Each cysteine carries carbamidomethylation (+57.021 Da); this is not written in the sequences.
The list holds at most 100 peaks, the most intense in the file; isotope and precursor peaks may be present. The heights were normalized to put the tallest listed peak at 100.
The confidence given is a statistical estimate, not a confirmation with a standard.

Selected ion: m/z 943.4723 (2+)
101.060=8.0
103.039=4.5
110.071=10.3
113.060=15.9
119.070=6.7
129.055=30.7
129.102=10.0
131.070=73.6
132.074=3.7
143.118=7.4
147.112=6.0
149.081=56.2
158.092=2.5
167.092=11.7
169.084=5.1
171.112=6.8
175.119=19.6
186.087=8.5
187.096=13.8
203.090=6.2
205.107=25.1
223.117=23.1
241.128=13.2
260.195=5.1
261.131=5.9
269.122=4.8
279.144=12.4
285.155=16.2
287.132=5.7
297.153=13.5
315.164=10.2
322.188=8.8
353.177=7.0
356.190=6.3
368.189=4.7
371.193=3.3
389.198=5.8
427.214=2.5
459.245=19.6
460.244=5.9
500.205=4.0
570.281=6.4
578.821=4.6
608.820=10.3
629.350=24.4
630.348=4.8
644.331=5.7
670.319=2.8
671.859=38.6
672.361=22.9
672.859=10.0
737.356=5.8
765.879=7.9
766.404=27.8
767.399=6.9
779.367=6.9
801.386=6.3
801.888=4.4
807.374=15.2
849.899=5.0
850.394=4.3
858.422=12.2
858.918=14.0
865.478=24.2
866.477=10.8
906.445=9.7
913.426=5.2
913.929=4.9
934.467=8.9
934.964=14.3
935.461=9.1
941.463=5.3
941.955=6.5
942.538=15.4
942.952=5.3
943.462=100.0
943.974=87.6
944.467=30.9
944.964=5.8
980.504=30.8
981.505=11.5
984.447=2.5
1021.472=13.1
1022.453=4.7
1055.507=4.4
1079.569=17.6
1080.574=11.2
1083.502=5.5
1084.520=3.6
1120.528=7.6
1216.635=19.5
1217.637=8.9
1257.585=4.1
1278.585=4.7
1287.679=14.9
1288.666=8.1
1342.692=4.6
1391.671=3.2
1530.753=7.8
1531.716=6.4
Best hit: AVNAGGEAHVDVHGIHFR - very high
Theoretical neutral mass: 1884.9343 Da | Intensity explained: 38% | Backbone bonds with an ion: 14 of 17 | From protein: Malectin (MLEC, Q14165) | Species: Homo sapiens | Neutral mass: 1884.930 Da | Order taken from the database: A1-V2, G6-E7, G14-I15
Ions assigned:
175.119,y1
322.188,y2
459.245,y3
629.350,y5
766.404,y6
865.478,y7
980.504,y8
1079.569,y9
1216.635,y10
608.820,y10(2+)
1287.679,y11
644.331,y11(2+)
737.356,y13(2+)
1530.753,y14
765.879,y14(2+)
801.386,y15(2+)
858.422,y16(2+)
171.112,b2
285.155,b3
356.190,b4
670.319,b8
807.374,b9
906.445,b10
1021.472,b11
1120.528,b12
1257.585,b13
158.092,y1-17
849.899,y16-17(2+)
143.118,a2
934.467,prec-18(2+)
934.964,prec-17(2+)
186.087,internal-NA
110.071,imm(H)
460.244,y3 M+1
630.348,y5 M+1
801.888,y15(2+) M+1
850.394,y16-17(2+) M+1
858.918,y16(2+) M+1
866.477,y7 M+1
935.461,prec-17(2+) M+1
981.505,y8 M+1
1080.574,y9 M+1
1217.637,y10 M+1

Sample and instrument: Material from Homo sapiens was analysed. Experimental condition: run type: fraction series; strain: MHCC97H; material: cells; health: hepatocellular carcinoma; method: Q Exactive, data-dependent LC-MS/MS. Fragmentation technique: HCD.